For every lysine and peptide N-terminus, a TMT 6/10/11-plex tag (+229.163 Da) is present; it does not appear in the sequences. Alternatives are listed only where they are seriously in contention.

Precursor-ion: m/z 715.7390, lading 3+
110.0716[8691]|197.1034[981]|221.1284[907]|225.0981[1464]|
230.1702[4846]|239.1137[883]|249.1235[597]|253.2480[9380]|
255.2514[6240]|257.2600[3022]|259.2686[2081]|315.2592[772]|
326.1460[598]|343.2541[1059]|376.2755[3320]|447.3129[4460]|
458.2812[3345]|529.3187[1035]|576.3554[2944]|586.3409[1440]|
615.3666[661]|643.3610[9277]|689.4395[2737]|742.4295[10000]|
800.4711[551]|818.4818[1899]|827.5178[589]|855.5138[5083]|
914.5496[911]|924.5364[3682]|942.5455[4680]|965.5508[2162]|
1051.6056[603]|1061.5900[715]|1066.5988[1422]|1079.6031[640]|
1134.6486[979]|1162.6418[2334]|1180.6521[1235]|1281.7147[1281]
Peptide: LDAGGVLSHTFELEAK
How sure: near certain
Chemical formula: C91[13C]8H159N21[15N]2O29
Monoisotopic mass: 2144.1883 Da
Precursor error: +3.2 ppm
Backbone bonds with an ion: 15 of 15
Protein match: Translocon-associated protein subunit beta (KIW84_033159, A0A9D4XV76)
Organism: Pisum sativum
Order not shown by the fragments: none
Assignments:
| m/z | ion |
|---|---|
| 376.28 | y1 |
| 447.31 | y2 |
| 576.36 | y3 |
| 689.44 | y4 |
| 818.48 | y5 |
| 965.55 | y6 |
| 1066.60 | y7 |
| 343.25 | b1 |
| 458.28 | b2 |
| 529.32 | b3 |
| 586.34 | b4 |
| 643.36 | b5 |
| 742.43 | b6 |
| 855.51 | b7 |
| 942.55 | b8 |
| 1079.60 | b9 |
| 1180.65 | b10 |
| 800.47 | y5-18 |
| 924.54 | b8-18 |
| 1061.59 | b9-18 |
| 1162.64 | b10-18 |
| 315.26 | a1 |
| 615.37 | a5 |
| 827.52 | a7 |
| 914.55 | a8 |
| 1051.61 | a9 |
| 197.10 | int. SH-28 |
| 221.13 | int. TF-28 |
| 225.10 | int. SH |
| 239.11 | int. HT |
| 249.12 | int. TF |
| 326.15 | int. SHT |
| 110.07 | H immonium |
| 230.17 | whole tag |

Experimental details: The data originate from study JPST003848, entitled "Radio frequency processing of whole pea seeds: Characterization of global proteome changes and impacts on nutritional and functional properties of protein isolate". The specimen is from Lathyrus oleraceus subsp. oleraceus. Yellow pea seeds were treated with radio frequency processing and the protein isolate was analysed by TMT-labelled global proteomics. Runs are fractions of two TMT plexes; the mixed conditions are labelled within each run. Sample conditions: material: seed protein isolate. enzyme=trypsin. Measured on Q Exactive.